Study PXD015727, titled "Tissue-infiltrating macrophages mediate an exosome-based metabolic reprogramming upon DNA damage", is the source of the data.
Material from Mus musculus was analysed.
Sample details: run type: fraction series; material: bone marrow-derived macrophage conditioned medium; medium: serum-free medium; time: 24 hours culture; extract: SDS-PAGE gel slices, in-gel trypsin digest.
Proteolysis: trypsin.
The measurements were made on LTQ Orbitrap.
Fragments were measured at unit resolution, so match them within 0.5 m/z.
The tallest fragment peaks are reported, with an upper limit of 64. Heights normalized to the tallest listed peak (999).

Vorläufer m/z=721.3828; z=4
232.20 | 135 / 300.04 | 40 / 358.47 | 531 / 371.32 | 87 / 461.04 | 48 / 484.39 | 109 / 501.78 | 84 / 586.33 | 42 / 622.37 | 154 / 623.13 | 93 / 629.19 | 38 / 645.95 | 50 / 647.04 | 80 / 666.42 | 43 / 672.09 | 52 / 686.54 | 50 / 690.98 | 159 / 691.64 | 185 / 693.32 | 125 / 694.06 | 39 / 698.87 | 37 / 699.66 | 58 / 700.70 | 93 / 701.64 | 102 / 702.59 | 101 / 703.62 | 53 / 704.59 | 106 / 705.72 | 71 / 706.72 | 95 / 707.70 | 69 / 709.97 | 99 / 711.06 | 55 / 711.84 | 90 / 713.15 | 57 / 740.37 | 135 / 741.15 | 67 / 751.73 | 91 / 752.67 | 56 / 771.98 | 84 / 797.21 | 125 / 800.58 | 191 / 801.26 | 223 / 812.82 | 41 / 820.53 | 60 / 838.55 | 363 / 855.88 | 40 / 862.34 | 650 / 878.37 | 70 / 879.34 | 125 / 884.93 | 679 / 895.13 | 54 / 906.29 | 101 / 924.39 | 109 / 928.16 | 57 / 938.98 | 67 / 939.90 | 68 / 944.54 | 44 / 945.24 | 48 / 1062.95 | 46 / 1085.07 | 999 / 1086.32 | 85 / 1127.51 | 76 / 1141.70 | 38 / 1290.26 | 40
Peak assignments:
y2 +GR	232.20
y6++	358.47
y11++	622.37
y12++ +H	690.98
y13++ +V	740.37
y14++ +I	797.21
y16++ +VY	928.16
y21+++	800.58
y22+++ +L	838.55
y24+++ +VA	895.13
b3 +[Acetyl]-ASV	300.04
b4 +A	371.32
b5 +L	484.39
b11	1127.51
b12++ +Y	645.95
b15++ +IVH	820.53
b24+++	884.93
Suggested sequence: [Acetyl]-ASVALSEAEKVYIVHGVQEDLRVDGR [0.99]
PTMs: acetylation on the N-terminus
Precursor error: +3.0 ppm
Matched intensity: 37%
Backbone bonds with an ion: 12 of 25
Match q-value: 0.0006
Taxon: Mus musculus
Residues whose order the peaks leave open: A1-S2, S6-K10, G16-D20, L21-D24, G25-R26